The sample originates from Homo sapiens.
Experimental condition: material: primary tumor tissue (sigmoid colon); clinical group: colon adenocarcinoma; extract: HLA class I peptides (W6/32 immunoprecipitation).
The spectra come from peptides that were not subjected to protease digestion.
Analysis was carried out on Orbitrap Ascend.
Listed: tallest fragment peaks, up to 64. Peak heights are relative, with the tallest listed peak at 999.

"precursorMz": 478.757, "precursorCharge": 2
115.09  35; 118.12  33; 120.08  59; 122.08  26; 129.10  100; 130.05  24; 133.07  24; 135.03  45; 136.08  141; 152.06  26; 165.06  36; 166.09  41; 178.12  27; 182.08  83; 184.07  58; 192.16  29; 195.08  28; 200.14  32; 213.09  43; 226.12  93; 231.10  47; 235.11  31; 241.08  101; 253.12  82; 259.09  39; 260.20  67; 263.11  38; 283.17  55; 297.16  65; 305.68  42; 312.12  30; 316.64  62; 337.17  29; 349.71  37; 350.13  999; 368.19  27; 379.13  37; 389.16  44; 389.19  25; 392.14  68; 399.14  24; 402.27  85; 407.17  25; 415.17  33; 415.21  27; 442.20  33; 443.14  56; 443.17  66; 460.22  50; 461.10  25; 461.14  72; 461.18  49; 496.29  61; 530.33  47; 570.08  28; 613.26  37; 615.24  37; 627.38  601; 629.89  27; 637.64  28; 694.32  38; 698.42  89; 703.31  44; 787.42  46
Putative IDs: {"EEAPQAAKL": 0.99}
Theoretical neutral mass: 955.4975 Da | Backbone bonds with an ion: 5 of 8 | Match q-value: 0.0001 | Protein: Taperin (TPRN, Q4KMQ1) | Position in protein: 464-472 | Neutral mass: 955.499 Da | Order not shown by the fragments: K8-L9
Peak assignments:
231.10: a2
241.08: b2-H2O
259.09: b2
260.20: y2
297.16: internal-APQ
305.68: y6-NH3 2+
312.12: b3-H2O
349.71: y7 2+
368.19: internal-APQA
402.27: y4
496.29: internal-PQAAK
530.33: y5
627.38: y6
698.42: y7